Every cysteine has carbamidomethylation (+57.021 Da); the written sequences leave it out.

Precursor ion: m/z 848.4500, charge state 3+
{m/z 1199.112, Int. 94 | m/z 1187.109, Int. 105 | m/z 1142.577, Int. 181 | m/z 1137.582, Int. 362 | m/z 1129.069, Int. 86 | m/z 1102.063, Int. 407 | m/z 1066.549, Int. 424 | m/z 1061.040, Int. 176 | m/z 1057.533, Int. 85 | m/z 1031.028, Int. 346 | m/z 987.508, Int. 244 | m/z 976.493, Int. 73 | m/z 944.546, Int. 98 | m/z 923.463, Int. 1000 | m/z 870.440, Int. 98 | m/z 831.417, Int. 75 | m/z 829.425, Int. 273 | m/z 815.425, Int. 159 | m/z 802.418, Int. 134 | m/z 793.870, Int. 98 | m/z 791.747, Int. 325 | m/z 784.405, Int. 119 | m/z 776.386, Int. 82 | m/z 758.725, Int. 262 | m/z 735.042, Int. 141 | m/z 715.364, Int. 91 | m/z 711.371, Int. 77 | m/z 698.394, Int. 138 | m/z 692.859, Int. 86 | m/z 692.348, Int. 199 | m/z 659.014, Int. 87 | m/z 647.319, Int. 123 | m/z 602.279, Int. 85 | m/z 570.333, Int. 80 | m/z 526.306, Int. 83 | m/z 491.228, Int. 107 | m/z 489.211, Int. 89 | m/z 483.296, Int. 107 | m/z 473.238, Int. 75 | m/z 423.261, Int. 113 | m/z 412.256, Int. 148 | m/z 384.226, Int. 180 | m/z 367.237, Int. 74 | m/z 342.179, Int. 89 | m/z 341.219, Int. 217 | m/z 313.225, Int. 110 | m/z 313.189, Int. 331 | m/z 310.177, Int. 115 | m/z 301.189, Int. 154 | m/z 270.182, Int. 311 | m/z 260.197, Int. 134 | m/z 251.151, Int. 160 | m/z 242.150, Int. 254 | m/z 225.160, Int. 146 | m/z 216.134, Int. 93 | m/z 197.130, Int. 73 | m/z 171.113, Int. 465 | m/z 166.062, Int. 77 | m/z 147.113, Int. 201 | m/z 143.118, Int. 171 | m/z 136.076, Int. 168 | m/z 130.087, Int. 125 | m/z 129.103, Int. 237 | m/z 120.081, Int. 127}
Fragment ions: 147.113 (y1 +K) | 260.197 (y2 +I) | 423.261 (y3 +Y) | 698.394 (y5 +QF) | 870.440 (y7 +GD) | 692.348 (y11²⁺) | 1031.028 (y17²⁺) | 1066.549 (y18²⁺ +A) | 1102.063 (y19²⁺ +A) | 1137.582 (y20²⁺ +A) | 758.725 (y20³⁺) | 1187.109 (y21²⁺ +V) | 791.747 (y21³⁺) | 815.425 (y22³⁺ +A) | 171.113 (b2 +VA) | 270.182 (b3 +V) | 341.219 (b4 +A) | 412.256 (b5 +A) | 483.296 (b6 +A) | 570.333 (b7 +S) | 987.508 (b19²⁺) | 1061.040 (b20²⁺ +F) | 1142.577 (b21²⁺ +Y) | 1199.112 (b22²⁺ +I) | 129.103 (y1-H2O) | 130.087 (y1-NH3) | 1057.533 (y18-H2O²⁺) | 1129.069 (y20-NH3²⁺) | 143.118 (a2) | 313.225 (a4) | 216.134 (int(SK)) | 242.150 (int(AVA)) | 313.189 (int(SKP)) | 384.226 (int(ASKP)) | 120.081 (imm. F) | 136.076 (imm. Y)
Best match: VAVAAASKPHVEIRQ[Deamidated]DGDQFYIK
How sure: 98%
Modifications: deamidation on Q15
Monoisotopic mass: 2542.3180 Da
Backbone bonds with an ion: 14 of 22
From protein: Cellular retinoic acid-binding protein 1 (CRABP1, P29762)
Position in protein: 32-54
Taxon: Homo sapiens
Observed mass: 2542.328 Da

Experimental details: Material from Homo sapiens was analysed. Digest: trypsin. Fragmentation type: HCD.